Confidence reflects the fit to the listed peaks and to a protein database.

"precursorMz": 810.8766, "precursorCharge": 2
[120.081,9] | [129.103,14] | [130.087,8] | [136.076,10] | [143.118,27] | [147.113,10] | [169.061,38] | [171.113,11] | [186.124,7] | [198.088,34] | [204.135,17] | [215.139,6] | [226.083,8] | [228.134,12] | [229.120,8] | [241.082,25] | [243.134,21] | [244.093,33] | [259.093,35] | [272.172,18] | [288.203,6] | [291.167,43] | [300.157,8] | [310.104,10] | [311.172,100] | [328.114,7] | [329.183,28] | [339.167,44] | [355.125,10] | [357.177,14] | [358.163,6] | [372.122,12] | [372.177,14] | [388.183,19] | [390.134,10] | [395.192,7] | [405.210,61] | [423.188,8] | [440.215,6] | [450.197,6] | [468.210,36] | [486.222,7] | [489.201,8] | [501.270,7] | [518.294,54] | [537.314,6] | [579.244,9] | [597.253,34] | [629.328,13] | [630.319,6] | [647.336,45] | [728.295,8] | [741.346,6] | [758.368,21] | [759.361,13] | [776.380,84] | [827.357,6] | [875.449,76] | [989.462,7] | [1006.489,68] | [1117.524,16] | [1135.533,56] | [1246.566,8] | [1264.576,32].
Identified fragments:
m/z 147.113: y1
m/z 204.135: y2
m/z 291.167: y3
m/z 405.210: y4
m/z 518.294: y5
m/z 647.336: y6
m/z 776.380: y7
m/z 875.449: y8
m/z 1006.489: y9
m/z 1135.533: y10
m/z 1264.576: y11
m/z 244.093: b3
m/z 357.177: b4
m/z 486.222: b5
m/z 129.103: y1-H2O
m/z 130.087: y1-NH3
m/z 186.124: y2-H2O
m/z 388.183: y4-NH3
m/z 501.270: y5-NH3
m/z 629.328: y6-H2O
m/z 758.368: y7-H2O
m/z 989.462: y9-NH3
m/z 1117.524: y10-H2O
m/z 1246.566: y11-H2O
m/z 169.061: b2-H2O
m/z 226.083: b3-H2O
m/z 339.167: b4-H2O
m/z 468.210: b5-H2O
m/z 597.253: b6-H2O
m/z 728.295: b7-H2O
m/z 827.357: b8-H2O
m/z 329.183: a4
m/z 143.118: internal GL-CO
m/z 171.113: internal GL
m/z 215.139: internal LE-CO
m/z 228.134: internal LN
m/z 229.120: internal VE
m/z 241.082: internal EE-H2O
m/z 243.134: internal LE
m/z 259.093: internal EE
m/z 300.157: internal GLE
m/z 358.163: internal VEE
m/z 372.122: internal EEM-H2O
m/z 372.177: internal LEE
m/z 390.134: internal EEM
m/z 489.201: internal EEMV
Suggested sequence: EGGLEEMVEELNSGK
Estimated confidence: very high, 99%
Mods: none
Monoisotopic mass: 1619.7349 Da
Precursor error: +2.3 ppm
Matched intensity: 81%
Bond coverage: 12 of 14
Protein: Drebrin-like protein (DBNL, Q9UJU6)
Position in protein: 47-61
Taxon: Homo sapiens

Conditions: The sample material stems from Homo sapiens. Tandem mass spectra were obtained by HCD.